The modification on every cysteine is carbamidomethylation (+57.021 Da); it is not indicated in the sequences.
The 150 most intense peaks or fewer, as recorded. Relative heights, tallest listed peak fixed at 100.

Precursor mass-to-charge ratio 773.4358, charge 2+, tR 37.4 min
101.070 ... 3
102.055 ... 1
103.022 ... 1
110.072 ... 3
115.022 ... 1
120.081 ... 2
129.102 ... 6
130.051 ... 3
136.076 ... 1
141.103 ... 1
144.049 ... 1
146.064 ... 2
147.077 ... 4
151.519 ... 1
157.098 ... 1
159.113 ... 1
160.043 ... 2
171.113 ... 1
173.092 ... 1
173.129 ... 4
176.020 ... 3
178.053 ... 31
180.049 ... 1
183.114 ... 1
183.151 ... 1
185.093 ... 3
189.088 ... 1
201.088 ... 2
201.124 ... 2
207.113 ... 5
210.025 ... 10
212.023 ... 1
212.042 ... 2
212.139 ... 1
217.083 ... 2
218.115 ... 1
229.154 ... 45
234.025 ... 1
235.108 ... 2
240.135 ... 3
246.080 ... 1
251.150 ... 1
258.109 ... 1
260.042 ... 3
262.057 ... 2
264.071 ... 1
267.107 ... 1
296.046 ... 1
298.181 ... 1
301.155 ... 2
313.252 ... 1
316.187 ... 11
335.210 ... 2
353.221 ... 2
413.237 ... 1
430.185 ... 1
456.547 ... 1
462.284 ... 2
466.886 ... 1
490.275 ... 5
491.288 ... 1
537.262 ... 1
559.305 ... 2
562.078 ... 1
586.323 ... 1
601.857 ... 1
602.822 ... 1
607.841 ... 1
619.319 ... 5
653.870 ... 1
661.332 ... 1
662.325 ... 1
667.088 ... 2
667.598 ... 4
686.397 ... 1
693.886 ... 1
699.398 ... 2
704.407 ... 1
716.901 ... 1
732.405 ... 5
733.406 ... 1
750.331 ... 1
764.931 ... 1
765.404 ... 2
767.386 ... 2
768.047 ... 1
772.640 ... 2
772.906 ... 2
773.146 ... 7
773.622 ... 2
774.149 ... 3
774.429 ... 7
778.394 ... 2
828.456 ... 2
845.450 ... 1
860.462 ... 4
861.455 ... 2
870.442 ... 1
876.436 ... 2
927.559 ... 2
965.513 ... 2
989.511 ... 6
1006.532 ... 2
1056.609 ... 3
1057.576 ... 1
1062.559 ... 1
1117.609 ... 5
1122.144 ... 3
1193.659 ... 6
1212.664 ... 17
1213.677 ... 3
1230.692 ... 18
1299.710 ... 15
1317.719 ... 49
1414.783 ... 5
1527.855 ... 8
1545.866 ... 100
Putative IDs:
  [-17.0265]-QKLHELQEKLSPL, firm
Modifications: cyclisation to pyroglutamate on the N-terminus; Molecular formula: C70H116N18O21; Monoisotopic mass: 1544.8562 Da; Mass error: +0.5 ppm; Bonds covered: 11 of 12; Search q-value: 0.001; Protein: Apolipoprotein A-I (APOA1, P02647); Position in protein: 156-168; Measured neutral mass: 1544.857 Da; Residues the ladder does not order: Q1-K2
Peak annotations: 1545.866 (precursor), 1317.719 (b11), 229.154 (y2), 1230.692 (b10), 1212.664 (b10-H2O), 1299.710 (b11-H2O), 316.187 (y3), 1193.659 (y10), 989.511 (b8), 490.275 (b4), 1414.783 (b12), 1117.609 (b9), 619.319 (b5), 732.405 (b6), 860.462 (b7), 173.129 (internal LS-CO), 185.093 (internal SP), 101.070 (imm. Q), 110.072 (imm. H), 1056.609 (y9), 1213.677 (b10-H2O M+1), 240.135 (b2), 201.124 (internal LS), 927.559 (y8), 462.284 (a4), 335.210 (b3-H2O), 559.305 (b9++), 353.221 (b3), 157.098 (internal SP-CO), 686.397 (y6), 258.109 (internal QE), 704.407 (a6), 653.870 (y11++), 102.055 (imm. E), 298.181 (y3-H2O), 733.406 (b6 M+1), 251.150 (internal LH), 267.107 (internal HE), 212.139 (a2), 183.114 (internal LS-H2O), 764.931 (precursor-NH3++)

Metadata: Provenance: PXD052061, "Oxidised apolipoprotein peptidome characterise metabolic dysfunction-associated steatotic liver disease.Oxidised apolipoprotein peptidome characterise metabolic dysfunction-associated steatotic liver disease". The sample was sourced from Homo sapiens. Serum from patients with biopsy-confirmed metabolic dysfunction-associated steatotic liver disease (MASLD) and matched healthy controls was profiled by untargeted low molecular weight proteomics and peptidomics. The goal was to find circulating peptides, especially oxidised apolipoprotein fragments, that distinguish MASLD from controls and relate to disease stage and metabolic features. Digestion protocol: none (no protease). For these measurements the instrument was Q Exactive.